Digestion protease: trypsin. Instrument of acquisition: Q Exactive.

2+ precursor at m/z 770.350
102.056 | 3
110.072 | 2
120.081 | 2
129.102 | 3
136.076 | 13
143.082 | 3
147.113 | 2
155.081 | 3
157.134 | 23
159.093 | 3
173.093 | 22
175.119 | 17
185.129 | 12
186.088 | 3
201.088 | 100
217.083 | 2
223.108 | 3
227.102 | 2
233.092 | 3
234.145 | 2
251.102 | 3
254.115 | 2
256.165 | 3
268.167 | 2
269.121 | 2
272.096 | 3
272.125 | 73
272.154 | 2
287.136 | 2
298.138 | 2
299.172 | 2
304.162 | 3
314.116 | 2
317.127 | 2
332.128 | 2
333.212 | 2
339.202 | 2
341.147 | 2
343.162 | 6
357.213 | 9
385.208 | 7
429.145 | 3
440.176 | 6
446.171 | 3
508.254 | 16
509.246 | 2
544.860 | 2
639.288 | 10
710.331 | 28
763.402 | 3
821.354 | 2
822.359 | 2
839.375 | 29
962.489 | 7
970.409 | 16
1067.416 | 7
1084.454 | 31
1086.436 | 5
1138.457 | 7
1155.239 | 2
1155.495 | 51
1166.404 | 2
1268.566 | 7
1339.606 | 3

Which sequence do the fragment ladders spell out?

A neutral mass of 1538.685 Da follows from the precursor at m/z 770.350 with charge 2+.

y series, reading in from the C-terminus, initial value water plus a proton (19.018):
y1 175.119: +156.101 = R
y2 304.162: +129.043 = E
y4 508.254: +204.092 = possibly F + G
y5 639.288: +131.034 = M
y6 710.331: +71.043 = A
y7 839.375: +129.044 = E
y8 970.409: +131.034 = M
y9 1084.454: +114.045 = N
y10 1155.495: +71.041 = A
y11 1268.566: +113.071 = L/I
y12 1339.606: +71.040 = A
Last y ion to MH+: 200.09 = possibly A + E

b series, reading in from the N-terminus, initial value a proton (1.007):
b2 201.088: +200.081 = possibly A + E
b3 272.125: +71.037 = A
b4 385.208: +113.083 = L/I

Partial sequence: [200.081]ALANMEAM[204.092]ER. Mass does not tell L from I, so L stands for either.

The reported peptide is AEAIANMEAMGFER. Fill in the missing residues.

200.081 Da is AE, whose residues add up to 200.080.
204.092 Da is GF, whose residues add up to 204.090.
The peptide's calculated mass is 1538.686 Da.

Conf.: high, 99%
Fragment assignments:
| m/z | ion |
|---|---|
| 102.056 | imm(E) |
| 120.081 | imm(F) |
| 157.134 | int. AI-CO |
| 173.093 | a2 |
| 175.119 | y1 |
| 185.129 | int. AI |
| 186.088 | int. AN |
| 201.088 | b2 |
| 254.115 | b3-H2O |
| 256.165 | int. AIA |
| 272.125 | b3 |
| 287.136 | y2-NH3 |
| 299.172 | int. IAN |
| 304.162 | y2 |
| 314.116 | int. MEA-H2O |
| 317.127 | int. ANM |
| 332.128 | int. MEA |
| 357.213 | a4 |
| 385.208 | b4 |
| 446.171 | int. ANME |
| 508.254 | y4 |
| 639.288 | y5 |
| 710.331 | y6 |
| 821.354 | y7-H2O |
| 822.359 | y7-NH3 |
| 839.375 | y7 |
| 970.409 | y8 |
| 1067.416 | y9-NH3 |
| 1084.454 | y9 |
| 1138.457 | y10-NH3 |
| 1155.495 | y10 |
| 1268.566 | y11 |
| 1339.606 | y12 |